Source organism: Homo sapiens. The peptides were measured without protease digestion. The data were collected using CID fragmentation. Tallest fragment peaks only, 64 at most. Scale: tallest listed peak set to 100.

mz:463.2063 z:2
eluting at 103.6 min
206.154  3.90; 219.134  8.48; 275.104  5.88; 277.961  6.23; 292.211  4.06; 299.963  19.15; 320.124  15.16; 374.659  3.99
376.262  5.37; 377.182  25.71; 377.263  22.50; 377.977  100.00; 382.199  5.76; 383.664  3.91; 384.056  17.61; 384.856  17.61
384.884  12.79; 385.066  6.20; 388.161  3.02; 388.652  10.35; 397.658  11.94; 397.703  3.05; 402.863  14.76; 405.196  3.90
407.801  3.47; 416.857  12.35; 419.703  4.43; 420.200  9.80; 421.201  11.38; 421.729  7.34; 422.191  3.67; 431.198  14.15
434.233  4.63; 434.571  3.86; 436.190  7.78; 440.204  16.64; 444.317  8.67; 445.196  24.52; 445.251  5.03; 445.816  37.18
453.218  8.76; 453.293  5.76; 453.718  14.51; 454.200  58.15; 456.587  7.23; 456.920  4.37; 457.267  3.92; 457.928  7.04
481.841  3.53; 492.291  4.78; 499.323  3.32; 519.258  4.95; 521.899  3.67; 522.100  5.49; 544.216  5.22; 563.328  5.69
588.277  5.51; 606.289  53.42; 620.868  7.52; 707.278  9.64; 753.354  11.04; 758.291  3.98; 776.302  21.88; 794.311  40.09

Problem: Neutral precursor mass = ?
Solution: The neutral mass is 924.398 Da, from (m/z − 1.00728) × 2.

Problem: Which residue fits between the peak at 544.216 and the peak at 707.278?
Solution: Observed difference: 163.062. Matching residue: tyrosine (Y). Residue mass: 163.063.

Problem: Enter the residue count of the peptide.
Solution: Peptide length = 8 residues.

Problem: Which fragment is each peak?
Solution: 454.200 -> parent-H2O++, 606.289 -> y5, 794.311 -> b7, 377.182 -> y6++, 776.302 -> b7-H2O, 320.124 -> b3, 397.658 -> b7++, 753.354 -> y6, 388.652 -> b7-H2O++, 707.278 -> b6, 219.134 -> y2, 382.199 -> y3, 588.277 -> y5-H2O, 544.216 -> b5, 519.258 -> y4, 388.161 -> internal SHY

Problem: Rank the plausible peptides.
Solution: DGFSHYSL (99%)

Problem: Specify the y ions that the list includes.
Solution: y2, y3, y4, y5 and y6.

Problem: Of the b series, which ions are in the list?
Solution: b3, b5, b6 and b7.